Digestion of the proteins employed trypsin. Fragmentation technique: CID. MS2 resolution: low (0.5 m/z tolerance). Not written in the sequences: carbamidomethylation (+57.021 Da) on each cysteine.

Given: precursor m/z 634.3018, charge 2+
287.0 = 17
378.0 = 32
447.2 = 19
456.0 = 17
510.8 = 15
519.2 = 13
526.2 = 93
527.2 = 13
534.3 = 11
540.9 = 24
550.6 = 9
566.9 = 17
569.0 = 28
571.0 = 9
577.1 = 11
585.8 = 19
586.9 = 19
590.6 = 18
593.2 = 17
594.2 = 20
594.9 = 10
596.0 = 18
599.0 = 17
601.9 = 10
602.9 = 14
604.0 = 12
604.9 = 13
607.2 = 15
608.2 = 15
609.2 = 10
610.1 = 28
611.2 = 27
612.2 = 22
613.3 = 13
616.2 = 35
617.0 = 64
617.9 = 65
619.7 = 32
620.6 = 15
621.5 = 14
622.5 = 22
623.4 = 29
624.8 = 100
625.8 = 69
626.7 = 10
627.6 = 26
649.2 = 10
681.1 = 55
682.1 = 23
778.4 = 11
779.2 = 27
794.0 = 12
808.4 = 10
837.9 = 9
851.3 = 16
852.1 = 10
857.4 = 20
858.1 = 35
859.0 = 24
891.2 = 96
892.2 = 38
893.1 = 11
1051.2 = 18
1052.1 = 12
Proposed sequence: EASEGIAYNWK
Confidence: almost certain
Also possible: n/a
Precursor mass error: +0.8 ppm
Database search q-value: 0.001
Measured neutral mass: 1266.589 Da
Order not fixed by the main ion series: E1-A2, S3-E4, G5-I6, N9-K11
Ions assigned: {"447.2": "y3 +NWK", "610.1": "y4 +Y", "681.1": "y5 +A", "851.3": "y7 +GI", "534.3": "y9 2+ +SE", "624.8": "parent-H2O 2+", "682.1": "y5 M+1", "852.1": "y7 M+1"}